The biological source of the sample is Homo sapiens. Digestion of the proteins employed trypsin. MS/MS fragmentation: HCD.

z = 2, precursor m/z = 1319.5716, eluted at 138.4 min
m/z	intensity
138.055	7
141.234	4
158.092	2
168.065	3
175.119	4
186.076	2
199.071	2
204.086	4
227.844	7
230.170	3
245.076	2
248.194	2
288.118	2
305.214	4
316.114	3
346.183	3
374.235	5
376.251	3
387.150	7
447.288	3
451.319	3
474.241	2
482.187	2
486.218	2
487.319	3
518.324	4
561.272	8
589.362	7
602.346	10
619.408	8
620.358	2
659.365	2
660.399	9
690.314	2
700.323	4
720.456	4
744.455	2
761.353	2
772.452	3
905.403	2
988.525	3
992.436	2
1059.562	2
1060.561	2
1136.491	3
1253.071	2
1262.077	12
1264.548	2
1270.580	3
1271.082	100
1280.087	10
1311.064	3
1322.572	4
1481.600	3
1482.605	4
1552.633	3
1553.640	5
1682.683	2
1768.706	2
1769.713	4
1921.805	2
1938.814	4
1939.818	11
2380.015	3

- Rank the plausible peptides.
  1. (tmtpro)-S(ph)LDGLSEAC(cam)GGAGSSGSAESGAGGGR	0.99

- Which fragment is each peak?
  158.092 (y1-NH3) | 175.119 (y1) | 288.118 (internal SEA) | 305.214 (intact tag) | 346.183 (y4) | 474.241 (y6) | 487.319 (b2-H3PO4) | 561.272 (y7) | 602.346 (b3-H3PO4) | 659.365 (b4-H3PO4) | 690.314 (y8) | 700.323 (b3) | 761.353 (y9) | 772.452 (b5-H3PO4) | 905.403 (y11) | 988.525 (b7-H3PO4) | 992.436 (y12) | 1059.562 (b8-H3PO4) | 1060.561 (b8-H3PO4 isotope) | 1136.491 (y14) | 1264.548 (y16) | 1270.580 (prec-H3PO4^2) | 1311.064 (prec-NH3^2) | 1481.600 (y18) | 1482.605 (y18 isotope) | 1552.633 (y19) | 1553.640 (y19 isotope) | 1768.706 (y21) | 1921.805 (y23-NH3) | 1938.814 (y23)